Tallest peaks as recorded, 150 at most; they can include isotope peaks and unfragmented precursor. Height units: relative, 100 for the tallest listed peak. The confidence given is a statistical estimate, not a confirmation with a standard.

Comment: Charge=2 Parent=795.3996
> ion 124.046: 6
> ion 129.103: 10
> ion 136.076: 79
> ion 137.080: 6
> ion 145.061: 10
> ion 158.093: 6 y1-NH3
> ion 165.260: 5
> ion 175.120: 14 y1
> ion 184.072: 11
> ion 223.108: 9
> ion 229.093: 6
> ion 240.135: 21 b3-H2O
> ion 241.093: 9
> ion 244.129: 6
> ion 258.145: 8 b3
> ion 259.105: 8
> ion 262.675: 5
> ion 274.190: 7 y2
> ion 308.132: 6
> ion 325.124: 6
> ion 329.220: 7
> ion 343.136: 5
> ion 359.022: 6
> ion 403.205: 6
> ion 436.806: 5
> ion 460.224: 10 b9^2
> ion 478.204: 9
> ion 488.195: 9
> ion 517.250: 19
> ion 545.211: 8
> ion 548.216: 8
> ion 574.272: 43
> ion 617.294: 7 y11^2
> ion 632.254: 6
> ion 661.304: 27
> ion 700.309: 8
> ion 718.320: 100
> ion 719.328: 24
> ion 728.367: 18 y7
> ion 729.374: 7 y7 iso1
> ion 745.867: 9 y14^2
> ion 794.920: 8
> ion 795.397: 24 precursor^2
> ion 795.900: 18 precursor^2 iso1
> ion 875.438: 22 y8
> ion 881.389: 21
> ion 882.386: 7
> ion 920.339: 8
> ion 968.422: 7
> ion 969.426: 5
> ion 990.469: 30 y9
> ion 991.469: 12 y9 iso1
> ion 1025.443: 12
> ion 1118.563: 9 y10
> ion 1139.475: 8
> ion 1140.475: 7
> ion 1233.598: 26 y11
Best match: VSAVDKDFGPNGEVR
Assignment confidence: 99%
Modifications: none | Formula: C68H108N20O24 | Matched intensity: 31% | Backbone bonds with an ion: 10 of 14 | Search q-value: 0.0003 | Protein: Protocadherin Fat 4 (FAT4, Q6V0I7) | Position in protein: 1122-1136 | Taxon: Homo sapiens | Residues whose order the peaks leave open: S2-A3, P10-E13
Likely co-fragmented peptide: GGGGGGYGSGGSSYGSGGGSYGSGGGGGGGR, 3+, precursor 795.32. Ions: 229.093 = b4, 343.136 = b6, 403.205 = y5, 517.250 = y7, 574.272 = y8, 661.304 = y9, 718.320 = y10, 881.389 = y11, 968.422 = y12, 1025.443 = y13

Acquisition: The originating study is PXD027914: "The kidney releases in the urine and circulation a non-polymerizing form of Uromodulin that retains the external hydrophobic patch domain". The sample was taken from Homo sapiens. The sample: material: urine; method: Orbitrap Exploris 480, FAIMS 3 compensation voltages, 180 min gradient. The digestion used trypsin. The fragmentation method was HCD.